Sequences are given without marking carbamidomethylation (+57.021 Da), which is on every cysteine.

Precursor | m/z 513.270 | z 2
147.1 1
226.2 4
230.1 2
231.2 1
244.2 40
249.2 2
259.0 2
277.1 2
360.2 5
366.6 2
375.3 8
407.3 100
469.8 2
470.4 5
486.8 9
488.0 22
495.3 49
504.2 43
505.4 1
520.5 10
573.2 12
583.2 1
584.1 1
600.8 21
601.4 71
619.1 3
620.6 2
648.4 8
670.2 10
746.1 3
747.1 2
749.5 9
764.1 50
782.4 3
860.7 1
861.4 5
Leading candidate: EFTQIYPK
Est. probability: 0.99
PTMs: none | Theoretical neutral mass: 1024.5229 Da | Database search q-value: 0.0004 | Observed mass: 1024.525 Da
Ions assigned: {"y2-H2O": 226.2, "y2": 244.2, "a2": 249.2, "b3-H2O": 360.2, "y6++": 375.3, "y3": 407.3, "p-H2O++": 504.2, "y4": 520.5, "b5-H2O": 601.4, "b5": 619.1, "y5": 648.4, "y6": 749.5, "b6": 782.4, "b7-H2O": 861.4}

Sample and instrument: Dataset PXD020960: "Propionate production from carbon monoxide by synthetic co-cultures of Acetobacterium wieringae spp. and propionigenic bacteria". The study covers Acetobacterium wieringae and Anaerotignum neopropionicum DSM 3847. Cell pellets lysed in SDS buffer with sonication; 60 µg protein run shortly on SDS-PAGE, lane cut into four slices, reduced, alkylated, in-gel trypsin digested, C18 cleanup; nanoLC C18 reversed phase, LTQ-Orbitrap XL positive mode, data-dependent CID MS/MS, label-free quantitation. The sample: strain: Acetobacterium wieringae strain JM + Anaerotignum neopropionicum DSM 3847; material: cell pellet; treatment: carbon monoxide with 20 mM acetate; medium: basal medium with 1 mM formate, 0.1 g/L yeast extract, 20 mM acetate, CO/N2/CO2 (50:30:20) headspace; time: day 15; extract: SDS lysate, in-gel trypsin digest; fraction: gel slice 1. Proteolysis was carried out with trypsin. Ions fragmented via CID. Fragment masses are of low resolution, good to about 0.5 m/z.